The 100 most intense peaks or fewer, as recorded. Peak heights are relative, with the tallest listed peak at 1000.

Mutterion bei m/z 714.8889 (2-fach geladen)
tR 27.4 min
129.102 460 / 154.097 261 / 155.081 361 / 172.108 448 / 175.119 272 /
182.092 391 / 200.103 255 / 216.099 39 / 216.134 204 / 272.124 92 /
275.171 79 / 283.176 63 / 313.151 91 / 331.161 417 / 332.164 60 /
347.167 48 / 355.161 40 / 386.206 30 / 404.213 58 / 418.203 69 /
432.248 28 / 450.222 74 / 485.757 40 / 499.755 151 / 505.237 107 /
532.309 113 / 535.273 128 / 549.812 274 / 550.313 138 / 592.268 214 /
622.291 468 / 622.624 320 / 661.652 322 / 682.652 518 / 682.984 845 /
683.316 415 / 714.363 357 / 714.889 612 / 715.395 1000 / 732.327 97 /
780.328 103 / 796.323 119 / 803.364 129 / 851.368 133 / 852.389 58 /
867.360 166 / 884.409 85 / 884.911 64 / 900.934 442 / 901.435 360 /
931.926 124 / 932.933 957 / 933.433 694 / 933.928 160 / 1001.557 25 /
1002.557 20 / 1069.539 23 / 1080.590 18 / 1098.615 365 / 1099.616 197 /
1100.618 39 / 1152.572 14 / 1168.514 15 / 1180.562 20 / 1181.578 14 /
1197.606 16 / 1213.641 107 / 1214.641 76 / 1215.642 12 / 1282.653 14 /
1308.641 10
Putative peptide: SKDPEQLVKEGAK (high, 99%)
PTMs: none | Theoretical neutral mass: 1427.7620 Da | Precursor mass error: +0.9 ppm | Matched intensity: 30% | Bond coverage: 7 of 12 | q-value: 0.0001 | Measured neutral mass: 1427.763 Da
Marked peaks: 715.395 = prec++ iso1; 714.889 = prec++; 129.102 = y1-H2O; 331.161 = b3; 1098.615 = y10; 549.812 = y10++; 216.134 = b2; 1099.616 = y10 iso1; 550.313 = y10++ iso1; 532.309 = y5; 1213.641 = y11; 313.151 = b3-H2O; 275.171 = y3; 1214.641 = y11 iso1; 332.164 = b3 iso1; 404.213 = y4; 1100.618 = y10 iso2; 386.206 = y4-H2O; 1001.557 = y9; 1002.557 = y9 iso1; 1282.653 = b12; 1215.642 = y11 iso2

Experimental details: The sample was sourced from Mus musculus. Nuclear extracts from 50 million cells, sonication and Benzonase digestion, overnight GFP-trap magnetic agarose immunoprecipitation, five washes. The sample: material: nuclear extract; extract: GFP-trap immunoprecipitate. Proteins were cut into peptides with trypsin. Acquisition details: instrument Q Exactive HF-X, fragmentation HCD.